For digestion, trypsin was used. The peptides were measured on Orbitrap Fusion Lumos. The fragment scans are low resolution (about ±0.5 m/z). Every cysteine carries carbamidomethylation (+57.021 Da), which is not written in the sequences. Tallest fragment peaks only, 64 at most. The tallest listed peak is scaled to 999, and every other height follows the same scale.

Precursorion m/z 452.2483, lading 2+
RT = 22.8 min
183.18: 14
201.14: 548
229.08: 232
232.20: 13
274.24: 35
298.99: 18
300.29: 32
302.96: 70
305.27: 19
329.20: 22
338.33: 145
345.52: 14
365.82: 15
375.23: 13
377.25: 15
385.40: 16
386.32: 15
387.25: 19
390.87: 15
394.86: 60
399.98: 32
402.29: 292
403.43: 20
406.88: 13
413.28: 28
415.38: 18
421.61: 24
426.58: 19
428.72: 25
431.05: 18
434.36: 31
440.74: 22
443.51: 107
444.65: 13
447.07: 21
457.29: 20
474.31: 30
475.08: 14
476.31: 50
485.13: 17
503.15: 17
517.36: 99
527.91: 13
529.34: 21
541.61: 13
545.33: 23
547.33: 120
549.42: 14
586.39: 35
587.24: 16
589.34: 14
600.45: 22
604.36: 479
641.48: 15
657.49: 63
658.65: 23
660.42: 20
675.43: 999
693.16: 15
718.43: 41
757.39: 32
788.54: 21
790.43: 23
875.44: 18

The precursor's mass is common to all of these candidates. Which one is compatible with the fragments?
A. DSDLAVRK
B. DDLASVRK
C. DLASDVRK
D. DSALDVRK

C, DLASDVRK. Ion matches (b and y): 7 for A, 6 for B, 12 for C and 8 for D.

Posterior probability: 0.99
Annotated peaks:
y3 402.29
y4 517.36
y5 604.36
y6 675.43
y6 2+ 338.33
y7 788.54
y7 2+ 394.86
b2 229.08
b3 300.29
b7 757.39
y5-H2O 586.39
a2 201.14
a5 474.31
precursor-H2O 2+ 443.51
y3 isotope 403.43
y5-H2O isotope 587.24